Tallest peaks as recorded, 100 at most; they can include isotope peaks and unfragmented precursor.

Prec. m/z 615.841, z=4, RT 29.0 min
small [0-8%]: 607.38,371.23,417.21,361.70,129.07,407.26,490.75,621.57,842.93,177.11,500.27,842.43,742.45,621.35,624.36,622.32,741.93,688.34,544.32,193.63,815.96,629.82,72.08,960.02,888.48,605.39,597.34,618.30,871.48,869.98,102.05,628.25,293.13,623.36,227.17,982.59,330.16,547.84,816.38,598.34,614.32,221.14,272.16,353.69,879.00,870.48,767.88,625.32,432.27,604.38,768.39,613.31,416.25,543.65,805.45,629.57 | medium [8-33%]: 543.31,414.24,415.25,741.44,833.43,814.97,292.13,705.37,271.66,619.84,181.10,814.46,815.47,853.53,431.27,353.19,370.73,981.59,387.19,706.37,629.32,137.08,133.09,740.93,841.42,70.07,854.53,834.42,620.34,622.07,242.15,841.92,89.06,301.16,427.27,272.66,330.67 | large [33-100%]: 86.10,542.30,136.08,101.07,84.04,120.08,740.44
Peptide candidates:
  RGSLQYQFGSELLQLPVHLFK	almost certain
Chemical formula: C115H178N30O30
Theoretical neutral mass: 2459.3325 Da
Matched intensity: 71%
Bond coverage: 13 of 20
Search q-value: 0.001
Observed mass: 2459.335 Da
Residues the ladder does not order: R1-S3, G9-E11, P16-V17, L19-K21
Interpreted peaks: 70.07 = imm(P), 72.08 = imm(V), 84.04 = imm(E-H2O), 86.10 = imm(L/I), 101.07 = imm(Q), 102.05 = imm(E), 120.08 = imm(F), 136.08 = imm(Y), 137.08 = imm(Y) isotope, 227.17 = internal LL, 242.15 = internal LQ, 271.66 = b5 2+, 272.16 = b5 2+ isotope, 272.66 = y4 2+, 292.13 = internal QY, 293.13 = internal QY isotope, 301.16 = b3, 330.16 = internal SEL, 353.19 = b6 2+, 353.69 = b6 2+ isotope, 370.73 = y6 2+, 371.23 = y6 2+ isotope, 387.19 = internal GSEL, 407.26 = y3, 414.24 = b4, 417.21 = b7 2+, 427.27 = y7 2+, 490.75 = b8 2+, 542.30 = b5, 543.31 = b5 isotope, 547.84 = y9 2+, 604.38 = y10 2+, 618.30 = b11-H2O 2+, 688.34 = b6-NH3, 705.37 = b6, 706.37 = b6 isotope, 740.44 = y6, 740.93 = y13 2+, 805.45 = y14-H2O 2+, 814.46 = y14 2+, 814.97 = y14 2+ isotope, 815.47 = y14 2+ 2nd isotope, 833.43 = b7, 834.42 = b7 isotope, 853.53 = y7, 854.53 = y7 isotope, 869.98 = y15-NH3 2+, 870.48 = y15-NH3 2+ isotope, 960.02 = y16 2+, 981.59 = y8, 982.59 = y8 isotope

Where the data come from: Digestion enzyme: trypsin. The fragmentation method was CID.